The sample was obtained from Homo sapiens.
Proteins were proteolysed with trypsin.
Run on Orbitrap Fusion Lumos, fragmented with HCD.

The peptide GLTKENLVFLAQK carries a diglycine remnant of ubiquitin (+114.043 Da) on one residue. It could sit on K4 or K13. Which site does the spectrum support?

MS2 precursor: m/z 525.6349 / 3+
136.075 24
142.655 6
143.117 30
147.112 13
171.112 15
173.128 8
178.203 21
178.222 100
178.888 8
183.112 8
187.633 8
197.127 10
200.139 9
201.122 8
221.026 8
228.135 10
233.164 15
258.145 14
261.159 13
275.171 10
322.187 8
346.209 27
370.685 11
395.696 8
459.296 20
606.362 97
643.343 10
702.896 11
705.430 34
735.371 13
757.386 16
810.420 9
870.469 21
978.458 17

On the basis of y3 at 346.209, y5 at 606.362 and y6 at 705.430, the site that fits is K4, not K13. The modification is assigned to K4: GLTK(+114.04)ENLVFLAQK.

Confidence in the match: near certain
Ions assigned:
* 147.112 = y1
* 275.171 = y2
* 346.209 = y3
* 459.296 = y4
* 606.362 = y5
* 705.430 = y6
* 702.896 = y11(2+)
* 171.112 = b2
* 643.343 = b5
* 757.386 = b6
* 870.469 = b7
* 258.145 = y2-NH3
* 370.685 = b6-NH3(2+)
* 143.117 = a2
* 200.139 = internal NL-CO
* 228.135 = internal NL
* 233.164 = internal FL-CO
* 261.159 = internal FL